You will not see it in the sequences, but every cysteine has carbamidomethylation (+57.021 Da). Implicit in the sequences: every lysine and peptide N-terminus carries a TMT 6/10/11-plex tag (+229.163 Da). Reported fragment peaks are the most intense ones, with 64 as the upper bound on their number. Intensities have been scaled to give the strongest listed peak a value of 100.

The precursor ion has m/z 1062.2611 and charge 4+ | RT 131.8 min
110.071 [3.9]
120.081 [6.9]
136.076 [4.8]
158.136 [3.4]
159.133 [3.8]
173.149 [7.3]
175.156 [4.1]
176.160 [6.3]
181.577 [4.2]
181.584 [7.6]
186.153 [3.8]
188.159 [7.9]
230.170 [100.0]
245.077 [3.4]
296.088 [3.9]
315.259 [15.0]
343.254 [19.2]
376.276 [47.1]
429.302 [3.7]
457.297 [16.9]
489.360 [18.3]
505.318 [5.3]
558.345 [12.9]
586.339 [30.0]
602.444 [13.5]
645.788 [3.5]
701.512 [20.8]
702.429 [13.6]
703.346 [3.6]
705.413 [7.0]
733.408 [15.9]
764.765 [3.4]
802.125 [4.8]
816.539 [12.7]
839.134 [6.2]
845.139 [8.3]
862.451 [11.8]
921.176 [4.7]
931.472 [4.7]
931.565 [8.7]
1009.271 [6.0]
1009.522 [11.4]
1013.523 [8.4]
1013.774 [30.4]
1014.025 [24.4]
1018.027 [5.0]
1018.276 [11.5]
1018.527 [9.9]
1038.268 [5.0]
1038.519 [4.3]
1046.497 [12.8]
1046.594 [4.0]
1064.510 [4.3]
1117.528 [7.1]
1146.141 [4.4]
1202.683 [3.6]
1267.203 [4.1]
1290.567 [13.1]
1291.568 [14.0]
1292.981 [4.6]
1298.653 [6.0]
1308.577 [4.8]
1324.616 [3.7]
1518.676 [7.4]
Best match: LNEFES(+79.97)DEDIDELS(+79.97)ESKEDKDDDVLIK, uncertain, 45%; or LNEFES(+79.97)DEDIDELSES(+79.97)KEDKDDDVLIK, uncertain, 45%; or LNEFESDEDIDELS(+79.97)ES(+79.97)KEDKDDDVLIK, outside chance, 5%
Same sequence; the site is what is uncertain.
Neutral mass: 4245.015 Da
Fragment matches, taking the likeliest candidate: 120.08 Imm-F, 230.17 whole tag, 245.08 int DE, 315.26 a1, 343.25 b1, 376.28 y1, 429.30 a2, 457.30 b2, 489.36 y2, 558.35 a3, 586.34 b3, 602.44 y3, 701.51 y4, 702.43 y8++, 703.35 int DKDD, 705.41 a4, 733.41 b4, 816.54 y5, 862.45 b5, 931.47 b6-H3PO4, 931.57 y6, 1046.50 b7-H3PO4, 1046.59 y7, 1290.57 b9-H3PO4, 1291.57 b9-H3PO4 iso1, 1518.68 b11-H3PO4

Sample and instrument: The sample was taken from Plasmodium falciparum 3D7. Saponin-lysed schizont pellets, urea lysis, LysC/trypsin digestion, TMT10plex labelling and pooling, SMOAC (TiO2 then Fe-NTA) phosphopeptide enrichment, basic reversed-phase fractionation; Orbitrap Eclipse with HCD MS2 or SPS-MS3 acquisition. The sample: strain: 3D7 DiCre PP7-HA:loxP; material: schizonts (saponin-lysed parasite pellet); medium: RPMI 1640 with Albumax II in human erythrocytes; extract: SMOAC phosphopeptide enrichment, basic reversed-phase fractionation; tmt channels: vehicle (DMSO) vs rapamycin-induced PP7 disruption, 5 each; fraction: fraction 4. Digestion of the proteins employed trypsin. Instrument and fragmentation method: Orbitrap Eclipse, HCD.